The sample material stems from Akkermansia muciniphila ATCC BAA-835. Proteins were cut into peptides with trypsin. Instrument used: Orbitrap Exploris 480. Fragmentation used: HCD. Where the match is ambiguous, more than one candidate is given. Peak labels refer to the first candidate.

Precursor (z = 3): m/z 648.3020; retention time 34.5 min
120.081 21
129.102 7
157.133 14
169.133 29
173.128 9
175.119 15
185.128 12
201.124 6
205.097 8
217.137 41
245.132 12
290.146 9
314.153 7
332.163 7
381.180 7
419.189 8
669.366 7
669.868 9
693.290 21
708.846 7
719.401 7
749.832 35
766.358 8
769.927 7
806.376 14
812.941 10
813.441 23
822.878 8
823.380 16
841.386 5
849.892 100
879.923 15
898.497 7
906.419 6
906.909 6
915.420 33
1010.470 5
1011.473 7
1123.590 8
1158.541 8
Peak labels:
175.119: y1
290.146: y2
419.189: y3
381.180: y6^2+
693.290: y11^2+
749.832: y12^2+
806.376: y13^2+
849.892: y14^2+
245.132: b2
332.163: b3
314.153: b3-18
217.137: a2
173.128: SI-28 internal
201.124: SI internal
Peptide: IMSILTNYMDRADEDR 0.90
Formula: C80H131N23O29S2 | Monoisotopic mass: 1941.8924 Da | Precursor error: -4.3 ppm | Share of listed intensity explained: 50% | Bonds covered: 8 of 15 | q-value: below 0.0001 | From protein: Prepilin-type N-terminal cleavage/methylation domain-containing protein (Amuc_0745, B2UQ46) | Protein positions: 100-115 | Species: Akkermansia muciniphila | Neutral mass: 1941.884 Da